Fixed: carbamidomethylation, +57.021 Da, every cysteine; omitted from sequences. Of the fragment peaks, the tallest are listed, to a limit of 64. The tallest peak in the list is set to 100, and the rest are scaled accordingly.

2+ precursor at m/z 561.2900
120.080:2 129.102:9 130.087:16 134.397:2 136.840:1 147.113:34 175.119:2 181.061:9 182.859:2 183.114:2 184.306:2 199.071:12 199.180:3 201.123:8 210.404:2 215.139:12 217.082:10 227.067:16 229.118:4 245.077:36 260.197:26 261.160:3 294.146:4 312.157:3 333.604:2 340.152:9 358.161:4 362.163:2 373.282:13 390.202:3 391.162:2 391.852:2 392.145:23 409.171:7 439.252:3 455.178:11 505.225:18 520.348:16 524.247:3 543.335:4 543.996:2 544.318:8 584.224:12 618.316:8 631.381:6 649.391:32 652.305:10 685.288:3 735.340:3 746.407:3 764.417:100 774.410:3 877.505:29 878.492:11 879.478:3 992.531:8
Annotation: 147.11 (y1) | 260.20 (y2) | 373.28 (y3) | 520.35 (y4) | 649.39 (y5) | 764.42 (y6) | 877.51 (y7) | 439.25 (y7++) | 992.53 (y8) | 245.08 (b2) | 358.16 (b3) | 129.10 (y1-H2O) | 130.09 (y1-NH3) | 631.38 (y5-H2O) | 746.41 (y6-H2O) | 227.07 (b2-H2O) | 340.15 (b3-H2O) | 455.18 (b4-H2O) | 584.22 (b5-H2O) | 217.08 (a2) | 201.12 (DL-CO internal) | 229.12 (DL internal) | 261.16 (FL internal) | 390.20 (EFL internal) | 392.15 (DEF internal) | 120.08 (immonium F)
Sequence: EDLDEFLIK
Probability: 99%
Other possibilities: none
Molecular formula: C51H80N10O18
Mass error: +0.2 ppm

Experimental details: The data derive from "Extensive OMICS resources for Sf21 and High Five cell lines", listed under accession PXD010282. The study covers Spodoptera frugiperda and Trichoplusia ni. Sample details: strain: High Five; material: cells; extract: tryptic peptides, high pH reversed-phase prefractionated; method: MaxQuant Andromeda peak list, HCD FTMS. Enzymatic digestion was performed using trypsin. Processing: isotope clusters collapsed and converted to charge 1; other peaks left as measured.